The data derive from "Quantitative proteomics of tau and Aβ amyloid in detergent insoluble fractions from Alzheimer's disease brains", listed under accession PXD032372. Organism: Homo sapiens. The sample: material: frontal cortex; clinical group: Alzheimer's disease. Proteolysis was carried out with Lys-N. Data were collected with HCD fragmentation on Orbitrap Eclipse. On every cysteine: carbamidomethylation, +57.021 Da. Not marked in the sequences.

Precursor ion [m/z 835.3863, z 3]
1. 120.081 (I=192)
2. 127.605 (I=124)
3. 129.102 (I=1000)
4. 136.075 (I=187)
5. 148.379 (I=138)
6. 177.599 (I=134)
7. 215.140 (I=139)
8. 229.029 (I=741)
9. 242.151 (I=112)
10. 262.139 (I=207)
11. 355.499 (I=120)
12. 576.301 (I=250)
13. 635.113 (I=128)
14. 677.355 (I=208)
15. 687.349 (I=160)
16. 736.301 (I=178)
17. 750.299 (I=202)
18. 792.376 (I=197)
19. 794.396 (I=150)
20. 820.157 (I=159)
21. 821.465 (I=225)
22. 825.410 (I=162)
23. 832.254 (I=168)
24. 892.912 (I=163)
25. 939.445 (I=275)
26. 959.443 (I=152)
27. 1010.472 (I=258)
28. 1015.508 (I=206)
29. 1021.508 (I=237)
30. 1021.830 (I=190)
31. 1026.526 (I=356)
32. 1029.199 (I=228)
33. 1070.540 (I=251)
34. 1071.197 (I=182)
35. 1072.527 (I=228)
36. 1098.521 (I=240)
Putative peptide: KDLNSQADSLM[Oxidation]TSSAFDTSQVKD [0.90]
Mods: oxidation on M11; Molecular formula: C102H166N28O43S; Intensity explained: 24%; Bond coverage: 8 of 22; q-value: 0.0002; Species: Homo sapiens; Order not shown by the fragments: K1-S9, M11-S14, S19-V21, K22-D23
Peak labels: y2 = 262.139 | y5 = 576.301 | y6 = 677.355 | y7 = 792.376 | y8 = 939.445 | y9 = 1010.472 | b9 = 959.443 | b10 = 1072.527 | imm. F = 120.081